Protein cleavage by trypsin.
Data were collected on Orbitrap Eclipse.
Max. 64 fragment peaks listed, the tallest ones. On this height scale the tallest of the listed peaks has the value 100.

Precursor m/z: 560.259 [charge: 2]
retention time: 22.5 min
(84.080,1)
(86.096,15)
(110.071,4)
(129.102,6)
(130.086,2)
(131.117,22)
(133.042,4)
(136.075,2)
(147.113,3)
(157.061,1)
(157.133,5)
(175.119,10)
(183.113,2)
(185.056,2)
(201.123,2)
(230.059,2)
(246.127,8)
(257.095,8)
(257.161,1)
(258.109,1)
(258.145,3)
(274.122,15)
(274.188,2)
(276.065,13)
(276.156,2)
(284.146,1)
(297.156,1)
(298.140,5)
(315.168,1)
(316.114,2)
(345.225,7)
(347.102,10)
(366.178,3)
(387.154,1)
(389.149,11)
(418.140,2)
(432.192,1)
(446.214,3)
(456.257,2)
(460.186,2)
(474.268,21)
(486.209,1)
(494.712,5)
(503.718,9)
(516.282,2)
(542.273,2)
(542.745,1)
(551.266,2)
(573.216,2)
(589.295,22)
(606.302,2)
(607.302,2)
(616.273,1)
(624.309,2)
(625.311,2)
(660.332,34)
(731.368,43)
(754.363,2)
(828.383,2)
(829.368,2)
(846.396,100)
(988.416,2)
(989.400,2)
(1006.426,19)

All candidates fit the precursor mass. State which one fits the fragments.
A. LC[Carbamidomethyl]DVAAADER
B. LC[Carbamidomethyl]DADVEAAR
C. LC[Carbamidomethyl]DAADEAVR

C, LC[Carbamidomethyl]DAADEAVR. Matches among the b and y ions: 7 for A, 9 for B and 13 for C.

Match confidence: 99%
Matched peaks:
imm L/I	86.096
imm C(cam)	133.042
y1	175.119
a2	246.127
y2-NH3	257.161
int DAA	258.109
b2	274.122
y2	274.188
int C[Carbamidomethyl]D	276.065
int ADE	316.114
y3	345.225
int C[Carbamidomethyl]DA	347.102
int AADE	387.154
b3	389.149
int C[Carbamidomethyl]DAA	418.140
a4	432.192
y4-H2O	456.257
b4	460.186
y4	474.268
y9-H2O++	494.712
y9++	503.718
y5	589.295
y6	660.332
y7	731.368
y8-H2O	828.383
y8-NH3	829.368
y8	846.396
y9-H2O	988.416
y9-NH3	989.400
y9	1006.426